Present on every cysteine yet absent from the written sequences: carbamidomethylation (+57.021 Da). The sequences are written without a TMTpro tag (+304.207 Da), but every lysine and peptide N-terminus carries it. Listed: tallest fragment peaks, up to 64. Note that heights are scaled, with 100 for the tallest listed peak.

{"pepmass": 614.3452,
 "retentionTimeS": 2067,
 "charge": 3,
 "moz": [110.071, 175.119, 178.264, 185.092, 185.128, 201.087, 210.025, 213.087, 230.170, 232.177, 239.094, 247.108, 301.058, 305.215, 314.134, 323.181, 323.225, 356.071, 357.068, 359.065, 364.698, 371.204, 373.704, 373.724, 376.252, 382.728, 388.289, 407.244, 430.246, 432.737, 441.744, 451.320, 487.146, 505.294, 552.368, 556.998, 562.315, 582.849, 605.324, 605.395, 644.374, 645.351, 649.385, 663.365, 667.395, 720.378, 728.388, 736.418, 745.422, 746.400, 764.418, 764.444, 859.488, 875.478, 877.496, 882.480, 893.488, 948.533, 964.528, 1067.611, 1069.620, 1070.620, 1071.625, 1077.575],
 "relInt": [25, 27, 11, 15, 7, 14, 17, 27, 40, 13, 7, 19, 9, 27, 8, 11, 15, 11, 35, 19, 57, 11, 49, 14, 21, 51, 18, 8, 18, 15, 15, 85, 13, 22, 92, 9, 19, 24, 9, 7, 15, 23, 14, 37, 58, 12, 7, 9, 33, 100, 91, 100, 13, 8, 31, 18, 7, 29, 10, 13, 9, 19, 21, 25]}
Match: AEGTTIAEPDTK
Assignment confidence: 99%
Chemical formula: C67[13C]14H135N15[15N]4O28 | Monoisotopic mass: 1840.0075 Da | Mass error: +3.4 ppm | Bond coverage: 11 of 11 | Protein's organism: Mus musculus | Neutral mass: 1840.014 Da | Stretches of unproven order: none
Peak annotations: 451.320 [y1], 552.368 [y2], 667.395 [y3], 764.444 [y4], 382.728 [y4++], 893.488 [y5], 964.528 [y6], 376.252 [b1], 505.294 [b2], 562.315 [b3], 663.365 [b4], 764.418 [b5], 877.496 [b6], 948.533 [b7], 1077.575 [b8], 649.385 [y3-H2O], 373.724 [y4-H2O++], 875.478 [y5-H2O], 645.351 [b4-H2O], 746.400 [b5-H2O], 859.488 [b6-H2O], 736.418 [a5], 185.092 [internal PD-CO], 185.128 [internal IA], 201.087 [internal AE], 213.087 [internal PD], 314.134 [internal PDT], 305.215 [tag ion]

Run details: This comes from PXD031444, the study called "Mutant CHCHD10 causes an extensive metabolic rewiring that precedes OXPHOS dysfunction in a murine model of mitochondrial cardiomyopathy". Derived from Mus musculus. Recorded for this sample: material: heart. The protease used was trypsin. The instrument in this experiment was Orbitrap Fusion Lumos; ions were fragmented by HCD.